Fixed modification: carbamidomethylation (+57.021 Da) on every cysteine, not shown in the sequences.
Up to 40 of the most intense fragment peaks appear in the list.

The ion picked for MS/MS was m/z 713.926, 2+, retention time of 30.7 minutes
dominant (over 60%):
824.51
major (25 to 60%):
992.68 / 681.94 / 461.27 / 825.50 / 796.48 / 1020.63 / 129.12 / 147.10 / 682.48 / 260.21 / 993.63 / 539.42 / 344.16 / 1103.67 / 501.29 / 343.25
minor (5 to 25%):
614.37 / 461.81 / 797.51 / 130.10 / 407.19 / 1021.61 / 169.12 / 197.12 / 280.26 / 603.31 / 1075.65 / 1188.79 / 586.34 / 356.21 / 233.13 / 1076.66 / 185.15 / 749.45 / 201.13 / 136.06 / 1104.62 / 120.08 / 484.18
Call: GSSIRIPLPVM(+15.99)LK - 99%
Modifications: oxidation on M11 | Molecular formula: C64H115N17O17S | Calculated mass: 1425.8378 Da | Intensity explained: 50% | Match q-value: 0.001 | Neutral mass: 1425.837 Da | Order not shown by the fragments: G1-R5
Peak annotations:
m/z 147.10: y1 +K
m/z 260.21: y2 +L
m/z 407.19: y3 +M(+15.99)
m/z 603.31: y5 +PV
m/z 501.29: b5
m/z 614.37: b6 +I
m/z 356.21: b7++ +P
m/z 824.51: b8 +L
m/z 461.27: b9++ +P
m/z 1020.63: b10 +V
m/z 129.12: y1-H2O
m/z 484.18: b5-NH3
m/z 586.34: y5-NH3 or a6
m/z 796.48: y7-NH3 or a8
m/z 825.50: b8 isotope
m/z 1021.61: b10 isotope

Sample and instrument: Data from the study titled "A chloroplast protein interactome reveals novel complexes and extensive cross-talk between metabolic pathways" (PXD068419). Species sampled: Chlamydomonas reinhardtii. The sample: material: cells; genotype: expressing Venus-3xFLAG-tagged chloroplast protein; treatment: anti-FLAG affinity purification; medium: TP medium, air bubbling, 150 umol photons m-2 s-1 light; extract: FLAG pull-down eluate, in-gel tryptic digest. Proteins were digested with trypsin. The data come from Orbitrap Fusion Lumos. MS2 resolution: low (0.5 m/z tolerance).